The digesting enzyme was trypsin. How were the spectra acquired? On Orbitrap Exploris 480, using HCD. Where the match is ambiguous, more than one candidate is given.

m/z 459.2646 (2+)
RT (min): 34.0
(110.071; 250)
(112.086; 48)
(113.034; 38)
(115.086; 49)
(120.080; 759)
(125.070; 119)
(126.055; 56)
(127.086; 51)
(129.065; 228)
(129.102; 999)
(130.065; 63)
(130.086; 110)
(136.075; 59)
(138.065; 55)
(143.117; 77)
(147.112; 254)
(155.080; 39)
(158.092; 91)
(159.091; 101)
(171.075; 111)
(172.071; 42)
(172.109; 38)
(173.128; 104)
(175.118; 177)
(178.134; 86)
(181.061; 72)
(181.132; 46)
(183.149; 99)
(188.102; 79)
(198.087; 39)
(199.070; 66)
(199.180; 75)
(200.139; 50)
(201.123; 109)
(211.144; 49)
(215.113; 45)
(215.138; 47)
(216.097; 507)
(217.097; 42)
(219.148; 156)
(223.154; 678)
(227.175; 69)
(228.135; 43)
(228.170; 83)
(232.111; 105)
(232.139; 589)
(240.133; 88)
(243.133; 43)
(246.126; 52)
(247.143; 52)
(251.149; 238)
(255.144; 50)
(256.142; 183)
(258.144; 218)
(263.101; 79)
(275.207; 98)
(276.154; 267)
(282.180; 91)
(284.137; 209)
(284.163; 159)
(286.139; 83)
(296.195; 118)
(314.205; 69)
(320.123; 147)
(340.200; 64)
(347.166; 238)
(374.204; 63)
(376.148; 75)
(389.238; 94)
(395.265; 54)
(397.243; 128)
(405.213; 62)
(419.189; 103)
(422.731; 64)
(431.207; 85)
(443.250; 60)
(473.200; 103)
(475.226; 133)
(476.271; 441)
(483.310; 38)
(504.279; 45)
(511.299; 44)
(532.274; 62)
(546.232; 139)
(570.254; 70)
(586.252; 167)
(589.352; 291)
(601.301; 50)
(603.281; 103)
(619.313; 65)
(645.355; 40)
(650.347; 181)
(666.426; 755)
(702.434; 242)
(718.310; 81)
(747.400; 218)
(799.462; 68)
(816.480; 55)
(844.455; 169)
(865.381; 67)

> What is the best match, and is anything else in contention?
TNLLSIEK
How sure: very high
Other candidates: none found

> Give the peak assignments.
129.102 = y1-H2O; 130.086 = y1-NH3; 147.112 = y1; 188.102 = a2; 198.087 = b2-H2O; 199.070 = b2-NH3; 216.097 = b2; 258.144 = y2-H2O; 276.154 = y2; 389.238 = y3; 476.271 = y4; 589.352 = y5; 702.434 = y6; 816.480 = y7
Likely co-fragmented peptide: VFDGIPPPYDKK (3+, m/z 459.24): 247.143 = b2; 275.207 = y2; 419.189 = b4; 532.274 = b5; 650.347 = y5; 747.400 = y6; 844.455 = y7